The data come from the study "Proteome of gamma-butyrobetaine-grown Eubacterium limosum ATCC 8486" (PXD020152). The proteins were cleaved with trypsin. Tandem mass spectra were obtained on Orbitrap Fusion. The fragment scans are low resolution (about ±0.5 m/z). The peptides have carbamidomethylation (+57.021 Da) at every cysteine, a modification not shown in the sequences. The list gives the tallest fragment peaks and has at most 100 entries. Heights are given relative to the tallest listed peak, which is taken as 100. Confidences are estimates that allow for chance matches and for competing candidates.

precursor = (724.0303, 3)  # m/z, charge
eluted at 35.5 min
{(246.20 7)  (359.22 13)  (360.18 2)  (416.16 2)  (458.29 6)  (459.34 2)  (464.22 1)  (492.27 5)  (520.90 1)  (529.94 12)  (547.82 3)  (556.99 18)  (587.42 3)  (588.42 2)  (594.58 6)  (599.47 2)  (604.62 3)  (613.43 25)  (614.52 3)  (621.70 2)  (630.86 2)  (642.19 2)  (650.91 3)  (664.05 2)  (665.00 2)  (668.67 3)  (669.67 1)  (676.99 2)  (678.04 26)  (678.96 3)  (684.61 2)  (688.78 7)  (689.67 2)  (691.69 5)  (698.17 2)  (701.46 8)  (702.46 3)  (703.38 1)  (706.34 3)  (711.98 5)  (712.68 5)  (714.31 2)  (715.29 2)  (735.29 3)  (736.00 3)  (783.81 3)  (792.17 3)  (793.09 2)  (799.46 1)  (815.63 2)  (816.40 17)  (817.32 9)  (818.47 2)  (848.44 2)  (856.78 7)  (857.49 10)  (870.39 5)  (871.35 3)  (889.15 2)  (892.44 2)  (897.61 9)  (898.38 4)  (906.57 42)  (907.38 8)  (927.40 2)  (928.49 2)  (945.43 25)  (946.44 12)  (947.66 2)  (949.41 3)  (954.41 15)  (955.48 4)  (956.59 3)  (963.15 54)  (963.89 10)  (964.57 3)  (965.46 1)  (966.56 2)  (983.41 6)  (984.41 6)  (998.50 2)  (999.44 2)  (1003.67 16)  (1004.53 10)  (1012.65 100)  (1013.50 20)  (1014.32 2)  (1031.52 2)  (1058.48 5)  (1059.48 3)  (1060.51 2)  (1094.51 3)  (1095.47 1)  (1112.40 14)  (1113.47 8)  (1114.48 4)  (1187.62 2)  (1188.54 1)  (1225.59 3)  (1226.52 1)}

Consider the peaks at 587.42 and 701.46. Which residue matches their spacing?
The spacing comes out at 114.04. That corresponds to asparagine (N), residue mass 114.04.

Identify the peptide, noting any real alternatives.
{"EFHPDMIIEIEDNEVIVK": "confident"}

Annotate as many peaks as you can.
246.20 -> y2 | 359.22 -> y3 | 360.18 -> y3 M+1 | 458.29 -> y4 | 459.34 -> y4 M+1 | 529.94 -> y9++ | 556.99 -> b9++ | 587.42 -> y5 | 613.43 -> b10++ | 650.91 -> y11++ | 678.04 -> b11++ | 701.46 -> y6 | 702.46 -> y6 M+1 | 735.29 -> b12++ | 816.40 -> y7 | 817.32 -> y7 M+1 | 870.39 -> b7 | 871.35 -> b7 M+1 | 897.61 -> b15-H2O++ | 906.57 -> b15++ | 945.43 -> y8 | 946.44 -> y8 M+1 | 954.41 -> b16-NH3++ or b16-H2O++ | 963.15 -> b16++ | 983.41 -> b8 | 1003.67 -> b17-H2O++ | 1012.65 -> b17++ | 1058.48 -> y9 | 1059.48 -> y9 M+1 | 1094.51 -> b9-H2O | 1095.47 -> b9-H2O M+1 | 1112.40 -> b9 | 1113.47 -> b9 M+1 | 1187.62 -> y10 | 1188.54 -> y10 M+1 | 1225.59 -> b10 | 1226.52 -> b10 M+1

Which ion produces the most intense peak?
Peak at m/z 1012.65, assigned b17++: the first 17 residues (EFHPDMIIEIEDNEVIV), charge 2+.